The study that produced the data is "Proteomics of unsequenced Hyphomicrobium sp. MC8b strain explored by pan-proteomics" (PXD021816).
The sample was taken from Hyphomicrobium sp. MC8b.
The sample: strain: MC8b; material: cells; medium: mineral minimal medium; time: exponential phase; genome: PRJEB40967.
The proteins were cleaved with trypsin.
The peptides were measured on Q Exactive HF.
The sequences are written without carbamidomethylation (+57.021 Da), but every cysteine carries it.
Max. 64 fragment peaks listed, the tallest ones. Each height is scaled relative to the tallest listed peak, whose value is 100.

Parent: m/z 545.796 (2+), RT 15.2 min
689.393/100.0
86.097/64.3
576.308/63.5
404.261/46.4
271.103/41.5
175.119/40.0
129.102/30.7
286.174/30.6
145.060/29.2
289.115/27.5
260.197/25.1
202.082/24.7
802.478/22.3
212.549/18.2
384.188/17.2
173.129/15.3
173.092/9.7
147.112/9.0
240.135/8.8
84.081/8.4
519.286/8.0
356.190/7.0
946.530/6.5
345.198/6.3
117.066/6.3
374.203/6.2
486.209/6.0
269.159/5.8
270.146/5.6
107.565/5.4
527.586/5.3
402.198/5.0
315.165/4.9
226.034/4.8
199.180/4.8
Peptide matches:
#1 SGGSILGDKTR (prob. 0.99)
Mods: none
Matched intensity: 73%
Backbone bonds with an ion: 8 of 10
Neutral mass: 1089.577 Da
Explained peaks: imm(K-NH3) at 84.081; imm(L/I) at 86.097; a2 at 117.066; b2 at 145.060; y1 at 175.119; b3 at 202.082; b4-H2O at 271.103; b4 at 289.115; GGSI internal at 315.165; y6++ at 345.198; a5 at 374.203; b5-H2O at 384.188; b5 at 402.198; y3 at 404.261; y4 at 519.286; y5 at 576.308; y6 at 689.393; y7 at 802.478; y9 at 946.530